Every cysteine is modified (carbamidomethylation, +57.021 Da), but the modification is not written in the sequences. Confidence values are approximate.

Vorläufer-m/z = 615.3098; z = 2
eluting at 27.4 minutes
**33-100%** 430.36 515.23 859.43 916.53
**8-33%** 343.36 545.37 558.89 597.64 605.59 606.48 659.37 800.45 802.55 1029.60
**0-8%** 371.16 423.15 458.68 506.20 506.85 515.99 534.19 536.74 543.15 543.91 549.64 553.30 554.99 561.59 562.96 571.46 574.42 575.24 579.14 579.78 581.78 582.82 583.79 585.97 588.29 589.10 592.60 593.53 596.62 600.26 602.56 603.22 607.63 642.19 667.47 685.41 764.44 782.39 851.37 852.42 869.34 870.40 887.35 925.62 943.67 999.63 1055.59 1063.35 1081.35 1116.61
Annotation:
430.36 → y4
545.37 → y5
659.37 → y6
802.55 → y7
859.43 → y8
916.53 → y9
1029.60 → y10
515.23 → y10^2
1116.61 → y11
558.89 → y11^2
571.46 → b6
685.41 → b7
800.45 → b8
1055.59 → b11
553.30 → b6-H2O
667.47 → b7-H2O
782.39 → b8-H2O
343.36 → y3 or a4
606.48 → precursor-H2O^2
First choice: LSIGGE[+14.0157]NDSPAR 90%
Chemical formula: C50H84N16O20
Calculated mass: 1228.6048 Da
Explained intensity: 74%
Bond coverage: 9 of 11
Precursor neutral mass: 1228.605 Da
Stretches of unproven order: S9-A11

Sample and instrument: The sample analysed here came from Verticillium longisporum. Sample conditions: strain: Vl43; material: culture supernatant (exoproteome); medium: simulated xylem medium; time: 4 days in test medium after 4 days pre-culture. The digest was prepared with trypsin. The measurements used LTQ Orbitrap Velos as the mass spectrometer and CID for fragmentation. Fragment masses are of low resolution, good to about 0.5 m/z.